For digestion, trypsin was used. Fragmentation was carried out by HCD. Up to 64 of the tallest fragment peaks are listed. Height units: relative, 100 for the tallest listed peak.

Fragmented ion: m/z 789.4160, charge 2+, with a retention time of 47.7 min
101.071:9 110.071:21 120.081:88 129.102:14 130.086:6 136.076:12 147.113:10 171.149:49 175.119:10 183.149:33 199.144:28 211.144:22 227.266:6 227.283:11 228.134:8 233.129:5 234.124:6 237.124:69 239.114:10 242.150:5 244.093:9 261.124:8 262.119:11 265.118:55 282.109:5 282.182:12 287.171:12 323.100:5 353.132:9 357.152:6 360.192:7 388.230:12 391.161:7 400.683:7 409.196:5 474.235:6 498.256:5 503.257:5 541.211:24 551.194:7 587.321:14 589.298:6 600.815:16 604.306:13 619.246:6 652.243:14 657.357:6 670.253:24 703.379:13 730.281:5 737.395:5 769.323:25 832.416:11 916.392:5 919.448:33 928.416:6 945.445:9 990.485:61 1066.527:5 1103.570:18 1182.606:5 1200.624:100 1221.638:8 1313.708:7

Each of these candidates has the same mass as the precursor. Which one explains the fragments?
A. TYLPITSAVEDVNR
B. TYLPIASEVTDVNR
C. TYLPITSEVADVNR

Option B, TYLPIASEVTDVNR. b and y ions that find a matching peak: 10 for A, 14 for B and 10 for C.

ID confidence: 0.99
Ion assignments: 136.076 = imm Y, 175.119 = y1, 183.149 = int(LP-CO), 211.144 = int(LP), 237.124 = a2, 265.118 = b2, 282.182 = int(PIA), 360.192 = b3-H2O, 388.230 = y3, 498.256 = int(PIASE), 503.257 = y4, 600.815 = y11++, 604.306 = y5, 657.357 = y12++, 703.379 = y6, 832.416 = y7, 919.448 = y8, 990.485 = y9, 1103.570 = y10, 1182.606 = y11-H2O, 1200.624 = y11, 1313.708 = y12